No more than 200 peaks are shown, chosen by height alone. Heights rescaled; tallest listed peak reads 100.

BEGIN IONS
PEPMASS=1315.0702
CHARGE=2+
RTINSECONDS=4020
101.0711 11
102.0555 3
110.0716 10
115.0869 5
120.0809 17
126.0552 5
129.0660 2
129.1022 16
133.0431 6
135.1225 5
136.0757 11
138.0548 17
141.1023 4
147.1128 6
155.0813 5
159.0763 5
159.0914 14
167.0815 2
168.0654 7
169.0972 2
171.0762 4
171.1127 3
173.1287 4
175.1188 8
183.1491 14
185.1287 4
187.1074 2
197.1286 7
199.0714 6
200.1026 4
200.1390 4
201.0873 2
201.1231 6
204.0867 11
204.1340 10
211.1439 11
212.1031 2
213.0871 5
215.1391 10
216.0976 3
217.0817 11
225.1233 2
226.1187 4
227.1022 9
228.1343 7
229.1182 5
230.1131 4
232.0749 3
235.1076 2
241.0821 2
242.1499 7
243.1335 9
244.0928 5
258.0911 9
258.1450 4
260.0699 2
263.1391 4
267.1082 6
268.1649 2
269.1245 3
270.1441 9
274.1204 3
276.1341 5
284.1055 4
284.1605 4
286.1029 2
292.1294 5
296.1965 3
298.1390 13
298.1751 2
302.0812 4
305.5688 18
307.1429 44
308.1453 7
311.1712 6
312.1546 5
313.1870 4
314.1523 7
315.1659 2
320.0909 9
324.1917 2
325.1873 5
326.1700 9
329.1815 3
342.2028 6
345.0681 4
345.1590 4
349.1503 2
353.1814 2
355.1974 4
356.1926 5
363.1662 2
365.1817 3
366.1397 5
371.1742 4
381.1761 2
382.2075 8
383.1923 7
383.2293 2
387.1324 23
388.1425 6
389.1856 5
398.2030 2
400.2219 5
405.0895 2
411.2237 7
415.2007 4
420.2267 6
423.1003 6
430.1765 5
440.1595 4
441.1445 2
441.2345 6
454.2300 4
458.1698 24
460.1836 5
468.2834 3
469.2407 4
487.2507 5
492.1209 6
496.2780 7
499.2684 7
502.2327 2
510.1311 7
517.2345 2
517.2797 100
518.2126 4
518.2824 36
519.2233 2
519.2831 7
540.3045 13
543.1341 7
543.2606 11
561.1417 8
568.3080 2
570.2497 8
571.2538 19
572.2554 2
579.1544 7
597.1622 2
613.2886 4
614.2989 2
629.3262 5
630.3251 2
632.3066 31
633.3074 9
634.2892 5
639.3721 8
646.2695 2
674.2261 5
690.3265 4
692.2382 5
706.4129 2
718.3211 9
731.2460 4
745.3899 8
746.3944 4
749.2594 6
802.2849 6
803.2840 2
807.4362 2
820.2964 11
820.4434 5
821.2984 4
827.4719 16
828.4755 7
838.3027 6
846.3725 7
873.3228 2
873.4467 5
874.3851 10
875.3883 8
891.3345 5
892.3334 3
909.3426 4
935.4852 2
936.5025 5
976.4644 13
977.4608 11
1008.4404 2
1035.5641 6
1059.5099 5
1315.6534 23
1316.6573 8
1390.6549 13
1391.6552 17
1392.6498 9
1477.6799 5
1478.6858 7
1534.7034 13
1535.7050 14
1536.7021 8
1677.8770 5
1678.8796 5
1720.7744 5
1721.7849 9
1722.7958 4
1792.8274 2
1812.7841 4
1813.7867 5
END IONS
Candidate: SECCSSLGAAWGSPCTICQLDPICGK [0.99]
Mass error: +4.1 ppm; Explained intensity: 44%; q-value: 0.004; Protein: Fibrillin-1 (Fbn1, Q61554); Protein positions: 875-900; Organism: Mus musculus; Neutral mass: 2628.126 Da; Order taken from the database: S1-E2, L7-A9, P14-I17
What each peak is: 101.0711: Imm-Q, 102.0555: Imm-E, 129.1022: y1-H2O, 147.1128: y1, 159.0914: Imm-W, 187.1074: y2-NH3, 199.0714: b2-H2O, 200.1026: internal GAA, 204.1340: y2, 217.0817: b2, 242.1499: internal LGA, 258.1450: internal SLG, 274.1204: internal ICG, 302.0812: b3-H2O, 307.1429: y3, 308.1453: y3 M+1, 313.1870: internal LGAA, 314.1523: internal PIC, 320.0909: b3, 326.1700: internal LDP, 329.1815: internal SLGA, 345.1590: internal ICQ, 371.1742: internal PICG, 405.0895: b4-H2O, 415.2007: internal PCTI, 420.2267: y4, 423.1003: b4, 454.2300: internal QLDP, 460.1836: internal CQLD, 492.1209: b5-H2O, 510.1311: b5, 517.2797: y5, 518.2126: internal PCTIC, 518.2824: y5 M+1, 519.2831: y5 M+2, 579.1544: b6-H2O, 597.1622: b6, 632.3066: y6, 633.3074: y6 M+1, 646.2695: internal PCTICQ, 692.2382: b7-H2O, 745.3899: y7, 746.3944: y7 M+1, 749.2594: b8-H2O, 820.2964: b9-H2O, 821.2984: b9-H2O M+1, 838.3027: b9, 873.4467: y8, 891.3345: b10-H2O, 892.3334: b10-H2O M+1, 909.3426: b10, 976.4644: y9, 977.4608: y9 M+1, 1390.6549: y13, 1391.6552: y13 M+1, 1392.6498: y13 M+2, 1477.6799: y14, 1478.6858: y14 M+1, 1534.7034: y15, 1535.7050: y15 M+1, 1536.7021: y15 M+2, 1720.7744: y16, 1721.7849: y16 M+1, 1722.7958: y16 M+2

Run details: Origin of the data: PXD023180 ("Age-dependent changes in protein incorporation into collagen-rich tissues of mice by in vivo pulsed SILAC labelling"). The sample was obtained from Mus musculus. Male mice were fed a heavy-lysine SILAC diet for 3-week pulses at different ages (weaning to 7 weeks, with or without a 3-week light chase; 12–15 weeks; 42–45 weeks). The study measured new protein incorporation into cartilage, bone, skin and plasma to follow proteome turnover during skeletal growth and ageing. Bone/cartilage: DTT/IAA, 4 M GuHCl, trypsin; plasma and cryomilled skin: urea/SDS extraction, methanol/chloroform precipitation, trypsin; C18 SPE. Nano-LC (50 cm EASY-Spray, 60 min gradient) on Orbitrap Fusion Lumos or Q Exactive HF. Cleavage enzyme: trypsin. The fragments were produced by HCD.